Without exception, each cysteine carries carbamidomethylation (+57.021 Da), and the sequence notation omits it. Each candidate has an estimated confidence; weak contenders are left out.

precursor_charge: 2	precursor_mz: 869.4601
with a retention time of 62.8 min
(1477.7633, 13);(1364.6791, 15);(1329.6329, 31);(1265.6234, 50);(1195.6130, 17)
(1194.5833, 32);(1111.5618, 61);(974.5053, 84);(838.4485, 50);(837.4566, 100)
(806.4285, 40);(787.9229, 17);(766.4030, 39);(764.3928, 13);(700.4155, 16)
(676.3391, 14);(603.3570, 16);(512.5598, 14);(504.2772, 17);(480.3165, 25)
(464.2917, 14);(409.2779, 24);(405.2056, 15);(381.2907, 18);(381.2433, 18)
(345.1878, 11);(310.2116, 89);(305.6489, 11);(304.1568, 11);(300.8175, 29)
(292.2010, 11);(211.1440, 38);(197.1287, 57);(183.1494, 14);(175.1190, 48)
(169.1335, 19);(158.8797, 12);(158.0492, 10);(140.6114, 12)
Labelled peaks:
| m/z | ion |
|---|---|
| 837.4566 | y(7) |
| 310.2116 | b(3) |
| 974.5053 | y(8) |
| 1111.5618 | y(9) |
| 197.1287 | b(2) |
| 175.1190 | y(1) |
| 766.4030 | y(6) |
| 211.1440 | internal-PL |
| 1329.6329 | y(11) |
| 480.3165 | b(5) |
| 409.2779 | b(4) |
| 169.1335 | a(2) |
| 504.2772 | y(4) |
| 603.3570 | y(5) |
| 700.4155 | b(7)-CH4SO |
| 405.2056 | y(3) |
| 183.1494 | internal-PL-CO |
| 304.1568 | y(2) |
| 292.2010 | b(3)-H2O |
Rank 1: VPLVAM[Oxidation]HHAYVVTER - confident, 99%
Explained intensity: 64%
Protein's organism: Rattus norvegicus

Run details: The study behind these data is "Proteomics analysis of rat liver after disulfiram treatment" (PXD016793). Sample organism: Rattus norvegicus. Conditions of this sample: strain: Sprague-Dawley; material: liver; treatment: none (standard diet alone); dose: 0 mg/kg body weight; medium: standard diet; time: 12 weeks. The enzyme used for digestion was trypsin. The instrument in this experiment was Q Exactive; ions were fragmented by HCD.